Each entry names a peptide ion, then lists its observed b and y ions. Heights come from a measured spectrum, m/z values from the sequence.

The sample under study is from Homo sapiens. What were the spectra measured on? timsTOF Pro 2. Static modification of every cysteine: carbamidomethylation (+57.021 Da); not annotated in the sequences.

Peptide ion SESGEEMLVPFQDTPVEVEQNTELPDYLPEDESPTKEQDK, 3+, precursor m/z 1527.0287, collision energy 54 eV
490.178 = 1.000 = b5
619.221 = 0.768 = b6
701.820 = 0.525 = y12++
750.261 = 0.667 = b7
758.362 = 0.990 = y13++
839.894 = 0.293 = y14++
863.345 = 0.505 = b8
932.468 = 0.556 = y8
962.414 = 0.424 = b9
1059.466 = 0.475 = b10
1061.511 = 0.222 = y9
1402.633 = 0.394 = y12
1515.717 = 0.576 = y13
1565.733 = 0.273 = y27++
1746.789 = 0.242 = b16
1809.336 = 0.616 = y31++
1875.832 = 0.434 = b17
1890.860 = 0.202 = y16

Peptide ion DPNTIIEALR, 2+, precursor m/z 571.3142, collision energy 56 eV
175.119 = 0.322 = y1
213.087 = 0.249 = b2
288.203 = 0.455 = y2
327.130 = 0.193 = b3
359.240 = 0.445 = y3
428.178 = 0.186 = b4
488.283 = 0.339 = y4
541.262 = 0.136 = b5
601.367 = 1.000 = y5
714.451 = 0.349 = y6
815.499 = 0.525 = y7
929.541 = 0.389 = y8
1026.594 = 0.163 = y9

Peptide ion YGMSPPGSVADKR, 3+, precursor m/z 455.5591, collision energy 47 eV
175.119 = 0.641 = y1
303.214 = 0.932 = y2
415.230 = 0.777 = y8++
418.241 = 0.301 = y3
588.346 = 0.437 = y5
675.378 = 0.505 = y6
732.400 = 0.417 = y7
777.324 = 0.456 = b8
829.453 = 1.000 = y8
926.505 = 0.437 = y9

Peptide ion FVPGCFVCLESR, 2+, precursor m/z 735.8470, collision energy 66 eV
175.119 = 0.374 = y1
247.144 = 0.148 = b2
262.151 = 0.368 = y2
344.197 = 0.179 = b3
391.194 = 0.170 = y3
504.278 = 0.165 = y4
561.249 = 0.126 = b5
664.308 = 0.371 = y5
763.377 = 0.220 = y6
910.445 = 0.467 = y7
1070.476 = 0.143 = y8
1127.497 = 0.093 = y9
1209.543 = 0.082 = b10
1224.550 = 1.000 = y10

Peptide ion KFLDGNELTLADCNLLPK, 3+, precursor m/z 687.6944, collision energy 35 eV
147.113 = 0.835 = y1
244.166 = 0.659 = y2
504.282 = 0.482 = b4
561.303 = 1.000 = b5
584.377 = 0.365 = y5
675.346 = 0.447 = b6
804.389 = 0.494 = b7
930.471 = 0.106 = y8
1018.520 = 0.376 = b9

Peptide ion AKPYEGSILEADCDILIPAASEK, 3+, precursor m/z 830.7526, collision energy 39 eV
147.113 = 0.274 = y1
200.139 = 0.847 = b2
276.155 = 0.028 = y2
301.661 = 0.259 = y6++
363.187 = 0.224 = y3
434.225 = 0.477 = y4
460.255 = 0.143 = b4
505.262 = 0.249 = y5
589.298 = 0.112 = b5
602.314 = 1.000 = y6
646.320 = 0.171 = b6
715.398 = 0.199 = y7
733.352 = 0.078 = b7
828.483 = 0.122 = y8
846.436 = 0.206 = b8
941.567 = 0.178 = y9
959.520 = 0.150 = b9
1056.594 = 0.196 = y10
1088.562 = 0.118 = b10
1159.599 = 0.078 = b11
1274.626 = 0.140 = b12
1331.651 = 0.087 = y12
1402.688 = 0.203 = y13
1434.657 = 0.131 = b13
1549.684 = 0.072 = b14
1644.815 = 0.093 = y15
1888.936 = 0.087 = b17

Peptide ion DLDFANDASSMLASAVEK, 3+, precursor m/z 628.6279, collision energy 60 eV
229.118 = 1.000 = b2
276.155 = 0.565 = y2
344.145 = 0.596 = b3
375.224 = 0.596 = y3
446.261 = 0.586 = y4
491.214 = 0.313 = b4
533.293 = 0.677 = y5
562.251 = 0.404 = b5
604.330 = 0.586 = y6
604.795 = 0.273 = y12++
717.414 = 0.455 = y7
791.321 = 0.354 = b7
848.455 = 0.091 = y8
1022.519 = 0.556 = y10

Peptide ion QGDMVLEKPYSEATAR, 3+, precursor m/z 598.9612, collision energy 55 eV
175.119 = 0.090 = y1
186.087 = 0.133 = b2
246.156 = 0.114 = y2
301.114 = 0.108 = b3
347.204 = 0.068 = y3
418.241 = 0.203 = y4
432.155 = 0.117 = b4
447.719 = 0.142 = y8++
511.767 = 0.127 = y9++
531.223 = 0.148 = b5
547.283 = 0.271 = y5
576.288 = 0.172 = y10++
632.830 = 0.029 = y11++
634.315 = 0.822 = y6
682.364 = 0.077 = y12++
773.350 = 0.083 = b7
797.379 = 0.345 = y7
833.909 = 0.116 = y15++
894.432 = 1.000 = y8
1022.527 = 0.161 = y9
1151.569 = 0.111 = y10
1264.653 = 0.116 = y11
1363.722 = 0.142 = y12

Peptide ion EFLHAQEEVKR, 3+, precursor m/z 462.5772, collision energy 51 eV
175.119 = 0.358 = y1
264.134 = 0.037 = b4++
303.214 = 0.358 = y2
390.202 = 0.127 = b3
402.282 = 1.000 = y3
498.765 = 0.167 = y8++
527.261 = 0.176 = b4
531.325 = 0.617 = y4
598.298 = 0.139 = b5
660.367 = 0.315 = y5
726.357 = 0.065 = b6
788.426 = 0.204 = y6
859.463 = 0.179 = y7
996.522 = 0.043 = y8
1109.606 = 0.120 = y9